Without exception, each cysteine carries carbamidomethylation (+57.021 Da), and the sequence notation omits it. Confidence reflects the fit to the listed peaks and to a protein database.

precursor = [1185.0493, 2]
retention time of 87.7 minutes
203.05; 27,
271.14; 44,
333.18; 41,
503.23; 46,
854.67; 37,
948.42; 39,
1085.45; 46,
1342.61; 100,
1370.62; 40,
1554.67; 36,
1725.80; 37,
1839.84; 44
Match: MENGVLGNALEGVHVEEEEGEK
Certainty: 0.60
Not ruled out: none in contention
Precursor neutral mass: 2368.084 Da
Explained peaks:
203.05; 27 (?),
271.14; 44 (NGV internal),
333.18; 41 (y3),
503.23; 46 (?),
854.67; 37 (?),
948.42; 39 (y8),
1085.45; 46 (?),
1342.61; 100 (?),
1370.62; 40 (y12),
1554.67; 36 (?),
1725.80; 37 (y16),
1839.84; 44 (?)

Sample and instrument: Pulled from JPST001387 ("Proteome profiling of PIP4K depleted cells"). The sample derives from Homo sapiens. Sample details: strain: U2OS; material: cells. The proteins had been digested by trypsin. Mass spectrometer used: Q Exactive.